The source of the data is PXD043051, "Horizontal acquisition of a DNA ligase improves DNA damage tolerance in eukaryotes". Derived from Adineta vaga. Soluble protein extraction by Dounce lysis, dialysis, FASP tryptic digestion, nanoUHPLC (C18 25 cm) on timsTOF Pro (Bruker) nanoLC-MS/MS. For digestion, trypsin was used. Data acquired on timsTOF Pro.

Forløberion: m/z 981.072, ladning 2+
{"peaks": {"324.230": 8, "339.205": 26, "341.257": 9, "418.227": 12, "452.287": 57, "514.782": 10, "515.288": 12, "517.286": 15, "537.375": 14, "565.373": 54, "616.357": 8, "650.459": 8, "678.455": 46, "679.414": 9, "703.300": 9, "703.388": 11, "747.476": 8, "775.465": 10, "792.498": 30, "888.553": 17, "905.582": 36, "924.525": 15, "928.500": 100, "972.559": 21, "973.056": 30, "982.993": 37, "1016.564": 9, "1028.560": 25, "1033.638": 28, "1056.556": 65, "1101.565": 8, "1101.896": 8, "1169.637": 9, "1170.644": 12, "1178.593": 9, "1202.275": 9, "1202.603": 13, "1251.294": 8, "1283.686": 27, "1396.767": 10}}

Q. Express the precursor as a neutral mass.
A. 1960.129 Da [(m/z − 1.00728) × 2].

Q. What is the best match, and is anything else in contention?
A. IPLQILNIQPQSVVWGR
Match confidence: 0.99

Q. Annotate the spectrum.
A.
ion	m/z
y4	517.286
y5	616.357
y6	703.388
y8	928.500
y9	1056.556
y10	1169.637
y11	1283.686
y12	1396.767
y16²⁺	924.525
b3	324.230
b4	452.287
b5	565.373
b6	678.455
b7	792.498
b8	905.582
b9	1033.638
b7-NH3	775.465
b8-NH3	888.553
a5	537.375
a6	650.459
precursor-NH3²⁺	972.559
internal PLQ	339.205
internal PLQILN	679.414
precursor-NH3²⁺ 13C	973.056
y10 13C	1170.644

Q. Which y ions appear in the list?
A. y4, y5, y6, y8, y9, y10, y11, y12 and y16.